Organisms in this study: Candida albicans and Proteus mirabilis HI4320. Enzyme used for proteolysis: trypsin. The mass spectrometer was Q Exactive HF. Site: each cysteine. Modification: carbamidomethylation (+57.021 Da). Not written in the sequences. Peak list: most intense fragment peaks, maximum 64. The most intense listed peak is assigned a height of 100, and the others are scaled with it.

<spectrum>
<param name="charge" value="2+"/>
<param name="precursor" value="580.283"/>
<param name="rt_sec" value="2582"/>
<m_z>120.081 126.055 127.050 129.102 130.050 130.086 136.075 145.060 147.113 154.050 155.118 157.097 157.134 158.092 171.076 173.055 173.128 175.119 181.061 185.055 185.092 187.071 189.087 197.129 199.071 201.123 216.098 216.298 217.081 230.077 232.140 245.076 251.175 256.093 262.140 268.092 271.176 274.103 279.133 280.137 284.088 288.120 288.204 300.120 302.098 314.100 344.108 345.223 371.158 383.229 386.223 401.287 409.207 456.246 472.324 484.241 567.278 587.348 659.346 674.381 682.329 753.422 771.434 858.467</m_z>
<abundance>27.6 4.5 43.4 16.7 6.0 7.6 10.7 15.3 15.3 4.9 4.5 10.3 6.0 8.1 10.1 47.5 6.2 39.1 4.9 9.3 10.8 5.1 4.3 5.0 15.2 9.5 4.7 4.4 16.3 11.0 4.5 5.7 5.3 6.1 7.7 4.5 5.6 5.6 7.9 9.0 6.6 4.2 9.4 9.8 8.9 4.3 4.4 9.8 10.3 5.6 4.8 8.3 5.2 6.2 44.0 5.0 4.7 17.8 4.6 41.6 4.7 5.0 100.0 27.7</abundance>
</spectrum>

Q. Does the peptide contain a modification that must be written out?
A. Nope.

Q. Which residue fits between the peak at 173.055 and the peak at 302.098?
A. The two peaks differ by 129.043; this matches glutamate (E), residue mass 129.043.

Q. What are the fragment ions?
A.
* 175.119 = y1
* 288.204 = y2
* 401.287 = y3
* 472.324 = y4
* 587.348 = y5
* 674.381 = y6
* 771.434 = y7
* 386.223 = y7^2
* 858.467 = y8
* 173.055 = b2
* 302.098 = b3
* 158.092 = y1-17
* 271.176 = y2-17
* 753.422 = y7-18
* 284.088 = b3-18
* 145.060 = a2
* 274.103 = a3
* 157.097 = internal SP-28
* 185.092 = internal SP
* 187.071 = internal DA
* 189.087 = internal ES-28
* 199.071 = internal ES-18
* 217.081 = internal ES
* 245.076 = internal DE
* 300.120 = internal PSD
* 371.158 = internal PSDA
* 484.241 = internal PSDAL

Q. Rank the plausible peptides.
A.
  GDESPSDALLR | near certain